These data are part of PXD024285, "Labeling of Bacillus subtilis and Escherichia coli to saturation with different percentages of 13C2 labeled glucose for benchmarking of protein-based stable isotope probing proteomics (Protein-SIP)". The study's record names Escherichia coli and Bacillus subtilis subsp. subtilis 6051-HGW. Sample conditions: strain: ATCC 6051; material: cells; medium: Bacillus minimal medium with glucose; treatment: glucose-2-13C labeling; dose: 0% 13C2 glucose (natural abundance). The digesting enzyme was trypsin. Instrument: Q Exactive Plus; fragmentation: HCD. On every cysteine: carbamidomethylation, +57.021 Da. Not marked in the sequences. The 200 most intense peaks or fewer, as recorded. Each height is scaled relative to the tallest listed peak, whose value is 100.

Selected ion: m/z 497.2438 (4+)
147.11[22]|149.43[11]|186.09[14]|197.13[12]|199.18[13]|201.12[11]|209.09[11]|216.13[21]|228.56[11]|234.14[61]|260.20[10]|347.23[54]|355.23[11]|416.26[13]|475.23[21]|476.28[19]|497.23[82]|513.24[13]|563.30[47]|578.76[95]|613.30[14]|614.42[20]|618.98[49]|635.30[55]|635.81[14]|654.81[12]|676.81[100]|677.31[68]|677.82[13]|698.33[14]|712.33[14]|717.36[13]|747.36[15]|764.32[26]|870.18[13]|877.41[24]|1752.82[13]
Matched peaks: 147.11 y1+; 186.09 int. NA; 201.12 int. LS; 216.13 y2-H2O+; 234.14 y2+; 347.23 y3+; 475.23 b4+; 476.28 y4+; 563.30 y5+; 578.76 y11++; 618.98 y17+++; 635.30 y12++; 676.81 b12++; 677.31 b12++ isotope; 677.82 b12++ 2nd isotope; 712.33 b13++; 717.36 b6+; 747.36 y14-H2O++; 1752.82 b16+
Top candidate: MNKTELINAVAEASELSK, carrying a calcium ion in place of two protons (+37.947 Da) at an undetermined site
ID confidence: 90%